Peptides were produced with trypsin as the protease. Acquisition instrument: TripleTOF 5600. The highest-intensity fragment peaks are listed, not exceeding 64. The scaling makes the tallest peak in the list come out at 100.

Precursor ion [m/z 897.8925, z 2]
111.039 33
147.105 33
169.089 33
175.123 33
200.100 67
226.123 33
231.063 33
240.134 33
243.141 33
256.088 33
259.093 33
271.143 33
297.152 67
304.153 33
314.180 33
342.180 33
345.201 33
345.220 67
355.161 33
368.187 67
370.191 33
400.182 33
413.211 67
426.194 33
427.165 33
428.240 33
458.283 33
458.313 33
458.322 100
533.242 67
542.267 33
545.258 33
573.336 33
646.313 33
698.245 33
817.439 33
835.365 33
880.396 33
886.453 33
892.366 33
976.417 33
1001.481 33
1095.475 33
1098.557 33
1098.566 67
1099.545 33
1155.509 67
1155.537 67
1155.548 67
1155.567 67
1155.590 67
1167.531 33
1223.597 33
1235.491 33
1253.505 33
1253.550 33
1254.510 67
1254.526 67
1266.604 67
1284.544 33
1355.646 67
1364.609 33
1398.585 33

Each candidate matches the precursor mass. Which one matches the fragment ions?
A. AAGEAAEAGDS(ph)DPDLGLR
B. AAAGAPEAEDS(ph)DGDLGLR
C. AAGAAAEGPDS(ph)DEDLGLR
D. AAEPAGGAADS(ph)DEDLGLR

Answer: C
Looking at matched b and y ions, we get 5 for A, 5 for B, 9 for C and 3 for D.

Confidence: very strong, 99%
Peaks accounted for: 200.100 is b3; 271.143 is b4; 314.180 is a5; 342.180 is b5; 345.220 is y3; 413.211 is b6; 458.313 is y4; 542.267 is b7; 573.336 is y5; 880.396 is b11-H3PO4; 1155.537 is y11-H3PO4; 1235.491 is y11-H2O; 1253.505 is y11